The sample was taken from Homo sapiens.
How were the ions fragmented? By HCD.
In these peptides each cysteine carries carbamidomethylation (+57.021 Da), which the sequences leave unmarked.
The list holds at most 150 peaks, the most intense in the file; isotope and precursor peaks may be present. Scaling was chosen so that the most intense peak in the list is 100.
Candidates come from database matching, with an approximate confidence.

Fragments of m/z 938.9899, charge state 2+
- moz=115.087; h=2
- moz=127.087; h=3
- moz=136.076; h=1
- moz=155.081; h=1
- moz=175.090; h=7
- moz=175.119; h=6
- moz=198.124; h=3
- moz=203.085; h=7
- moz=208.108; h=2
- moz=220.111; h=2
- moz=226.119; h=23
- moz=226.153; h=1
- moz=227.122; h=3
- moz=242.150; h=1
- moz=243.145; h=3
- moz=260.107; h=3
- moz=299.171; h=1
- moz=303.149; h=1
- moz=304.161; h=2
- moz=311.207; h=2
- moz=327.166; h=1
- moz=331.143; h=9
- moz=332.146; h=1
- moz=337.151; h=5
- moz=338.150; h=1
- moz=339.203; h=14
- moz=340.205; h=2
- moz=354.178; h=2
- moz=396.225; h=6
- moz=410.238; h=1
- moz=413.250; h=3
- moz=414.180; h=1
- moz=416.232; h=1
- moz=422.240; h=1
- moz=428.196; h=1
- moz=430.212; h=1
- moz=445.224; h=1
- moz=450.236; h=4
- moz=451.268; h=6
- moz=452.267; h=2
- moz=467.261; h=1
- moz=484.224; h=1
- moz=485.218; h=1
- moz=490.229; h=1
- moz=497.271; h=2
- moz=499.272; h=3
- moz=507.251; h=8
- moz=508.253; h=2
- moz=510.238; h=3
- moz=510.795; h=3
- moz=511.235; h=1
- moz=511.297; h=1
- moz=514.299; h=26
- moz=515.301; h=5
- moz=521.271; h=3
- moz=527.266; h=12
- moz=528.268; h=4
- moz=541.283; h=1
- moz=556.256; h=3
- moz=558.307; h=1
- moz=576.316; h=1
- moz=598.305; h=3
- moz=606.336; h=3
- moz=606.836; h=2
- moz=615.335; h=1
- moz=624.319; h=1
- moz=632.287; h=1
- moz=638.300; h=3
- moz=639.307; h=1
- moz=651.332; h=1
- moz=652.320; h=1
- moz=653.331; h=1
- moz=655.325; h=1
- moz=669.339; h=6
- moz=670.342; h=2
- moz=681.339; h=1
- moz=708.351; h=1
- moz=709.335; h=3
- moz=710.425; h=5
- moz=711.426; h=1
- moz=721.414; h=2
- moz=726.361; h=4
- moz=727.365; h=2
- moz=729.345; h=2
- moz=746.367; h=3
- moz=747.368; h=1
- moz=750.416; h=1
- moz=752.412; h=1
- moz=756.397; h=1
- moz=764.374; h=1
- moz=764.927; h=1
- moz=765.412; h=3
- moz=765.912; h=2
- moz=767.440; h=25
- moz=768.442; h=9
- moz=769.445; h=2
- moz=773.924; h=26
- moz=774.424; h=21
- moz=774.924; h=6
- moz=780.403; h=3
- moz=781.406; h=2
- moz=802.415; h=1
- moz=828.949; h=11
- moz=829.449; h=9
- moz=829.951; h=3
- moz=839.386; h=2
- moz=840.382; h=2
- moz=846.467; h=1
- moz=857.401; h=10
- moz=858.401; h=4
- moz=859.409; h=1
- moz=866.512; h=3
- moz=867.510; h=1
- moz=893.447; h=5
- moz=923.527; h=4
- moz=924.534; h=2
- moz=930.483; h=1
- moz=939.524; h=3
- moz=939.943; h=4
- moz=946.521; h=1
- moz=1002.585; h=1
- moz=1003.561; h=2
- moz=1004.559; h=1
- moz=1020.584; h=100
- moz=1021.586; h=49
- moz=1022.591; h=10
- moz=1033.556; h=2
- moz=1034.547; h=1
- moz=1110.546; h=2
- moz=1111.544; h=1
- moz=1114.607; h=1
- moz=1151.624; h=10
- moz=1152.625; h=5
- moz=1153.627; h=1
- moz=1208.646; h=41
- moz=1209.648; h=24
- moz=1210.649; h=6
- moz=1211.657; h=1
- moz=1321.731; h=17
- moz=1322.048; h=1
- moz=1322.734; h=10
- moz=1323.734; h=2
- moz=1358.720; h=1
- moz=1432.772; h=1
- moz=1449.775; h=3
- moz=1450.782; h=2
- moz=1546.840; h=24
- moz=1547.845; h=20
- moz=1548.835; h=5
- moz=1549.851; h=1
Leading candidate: AMQPQLGMPGVGPVPLER (confidence 99%)
Chemical formula: C82H137N23O23S2
Calculated mass: 1875.9699 Da
Cleavages seen: 14 of 17
Source protein: Cleavage stimulation factor subunit 2 tau variant (CSTF2T, Q9H0L4)
Position in protein: 285-302
Precursor neutral mass: 1875.965 Da
Order not fixed by the main ion series: A1-M2, P13-V14, P15-L16
Fragment matches:
1020.584	y10
1021.586	y10 M+1
1208.646	y12
514.299	y4
773.924	y15++
767.440	y7
1209.648	y12 M+1
1546.840	y15
226.119	internal QP
774.424	y15++ M+1
1547.845	y15 M+1
1321.731	y13
339.203	internal PQL
527.266	internal PQLGM
828.949	y16-H2O++
857.401	b8
1022.591	y10 M+2
1322.734	y13 M+1
1151.624	y11
768.442	y7 M+1
829.449	y16-H2O++ M+1
331.143	b3
203.085	b2
175.090	a2
774.924	y15++ M+2
669.339	b6
1210.649	y12 M+2
396.225	internal PQLG
175.119	y1
1152.625	y11 M+1
515.301	y4 M+1
710.425	y6
1548.835	y15 M+2
923.527	y9
726.361	b7
858.401	b8 M+1
528.268	internal PQLGM M+1
127.087	internal PG-CO
829.951	y16-H2O++ M+2
260.107	internal MQ
510.795	y10++
765.412	y15-NH3++
709.335	b7-NH3
198.124	internal QP-CO
556.256	b5
866.512	y8
227.122	internal QP M+1
1323.734	y13 M+2
1003.561	y10-NH3
840.382	b8-NH3
1110.546	b11
839.386	b8-H2O
924.534	y9 M+1
765.912	y15-NH3++ M+1
769.445	y7 M+2
304.161	y2
354.178	internal QPQ
340.205	internal PQL M+1
670.342	b6 M+1
497.271	y4-NH3
727.365	b7 M+1
859.409	b8 M+2
624.319	internal PQLGMP
1211.657	y12 M+3
428.196	b4
1153.627	y11 M+2
485.218	internal MQPQ
155.081	internal PG
511.297	y10++ M+1
1111.544	b11 M+1
467.261	internal QPQL
708.351	b7-H2O
930.483	p-NH3++
576.316	y11++
750.416	y7-NH3
867.510	y8 M+1
711.426	y6 M+1
242.150	internal QL
651.332	b6-H2O
1432.772	y14-NH3
303.149	a3
1549.851	y15 M+3
430.212	internal QLGM
332.146	b3 M+1
1004.559	y10-NH3 M+1
299.171	internal QLG